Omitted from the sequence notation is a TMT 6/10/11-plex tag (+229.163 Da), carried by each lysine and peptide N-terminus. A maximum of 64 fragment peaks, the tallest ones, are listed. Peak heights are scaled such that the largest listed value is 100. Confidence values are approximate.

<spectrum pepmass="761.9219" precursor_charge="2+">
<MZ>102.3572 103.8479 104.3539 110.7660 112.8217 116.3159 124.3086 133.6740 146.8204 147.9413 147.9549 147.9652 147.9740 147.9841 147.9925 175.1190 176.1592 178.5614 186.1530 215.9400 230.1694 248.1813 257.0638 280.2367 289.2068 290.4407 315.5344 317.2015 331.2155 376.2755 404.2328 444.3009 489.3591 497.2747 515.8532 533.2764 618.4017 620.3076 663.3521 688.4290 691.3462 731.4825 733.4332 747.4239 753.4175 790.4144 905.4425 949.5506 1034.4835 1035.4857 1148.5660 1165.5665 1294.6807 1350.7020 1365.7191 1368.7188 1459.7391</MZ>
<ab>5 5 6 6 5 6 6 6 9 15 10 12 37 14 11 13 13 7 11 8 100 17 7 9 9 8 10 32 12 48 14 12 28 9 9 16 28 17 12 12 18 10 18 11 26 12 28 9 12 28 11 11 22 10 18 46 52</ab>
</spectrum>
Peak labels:
mz,ion
376.28,y1
489.36,y2
618.40,y3
733.43,y4
317.20,b1
404.23,b2
533.28,b3
620.31,b4
691.35,b5
790.41,b6
905.44,b7
1034.48,b8
289.21,a1
663.35,a5
230.17,cleaved tag
Leading candidate: SSESAVDELK
Confidence: secure, 99%
Other possibilities: none
Mods: only the fixed ones
Molecular formula: C59[13C]8H113N13[15N]2O24
Calculated mass: 1521.8292 Da
Precursor mass error: +0.0 ppm
Cleavages seen: 9 of 9
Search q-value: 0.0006
Measured neutral mass: 1521.829 Da
Stretches of unproven order: none

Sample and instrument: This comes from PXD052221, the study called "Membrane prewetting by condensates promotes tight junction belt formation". The sample under study is from Canis lupus familiaris. The sample: strain: MDCK-II. Proteins were digested with trypsin. The spectra were recorded on Orbitrap Fusion Lumos.